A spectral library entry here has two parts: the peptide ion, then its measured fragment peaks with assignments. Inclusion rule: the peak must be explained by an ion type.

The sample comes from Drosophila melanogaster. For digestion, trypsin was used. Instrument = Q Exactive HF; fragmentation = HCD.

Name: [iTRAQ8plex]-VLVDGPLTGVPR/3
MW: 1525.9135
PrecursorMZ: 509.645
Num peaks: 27
112.09 4 imm. R-NH3
127.09 12 int(GP-CO)
155.08 18 int(GP)
158.09 7 y1-NH3
175.12 31 y1
183.15 27 int(PL-CO)
211.14 10 int(PL)
215.10 4 int(VD)
255.14 48 y2-NH3
265.15 9 y5^2
272.17 31 y2
305.21 20 whole tag
328.18 4 int(LVD)
376.28 11 a1
404.27 100 b1
428.26 44 y4
489.36 5 a2
517.36 54 b2
529.30 50 y5
616.42 9 b3
624.38 3 y6-H2O
642.38 14 y6
731.44 4 b4
739.43 5 y7
788.47 17 b5
796.46 15 y8
911.48 5 y9
Match probability: 99%

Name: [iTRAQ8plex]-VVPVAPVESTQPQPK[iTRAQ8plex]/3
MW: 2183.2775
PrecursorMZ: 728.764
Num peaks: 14
101.07 30 imm. Q
102.05 20 imm. E
268.16 8 int(PVA)
305.21 27 whole tag
326.17 43 int(PVE)
376.28 6 a1
397.20 6 int(APVE)
404.28 67 b1
451.31 38 y1
503.34 90 b2
548.36 100 y2
699.46 31 b4
770.50 64 b5
773.47 42 y4
Match probability: 99%

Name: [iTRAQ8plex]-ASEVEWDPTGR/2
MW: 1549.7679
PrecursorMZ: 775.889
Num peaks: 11
102.05 5 imm. E
112.09 4 imm. R-NH3
175.12 30 y1
232.14 4 y2
348.25 26 a1
376.24 24 b1
413.21 5 y4-NH3
430.24 100 y4
592.31 5 b3
1121.53 4 b7
1122.53 4 b7 M+1
Match probability: 98%

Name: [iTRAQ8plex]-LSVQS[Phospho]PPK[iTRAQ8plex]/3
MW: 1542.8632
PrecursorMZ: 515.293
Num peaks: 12
101.07 27 imm. Q
305.21 33 whole tag
390.30 7 a1
418.29 68 b1
451.31 68 y1
487.32 50 b2-H2O
505.32 65 b2
548.37 100 y2
576.40 11 a3
586.38 10 b3-H2O
604.39 25 b3
645.42 7 y3
Match probability: 99%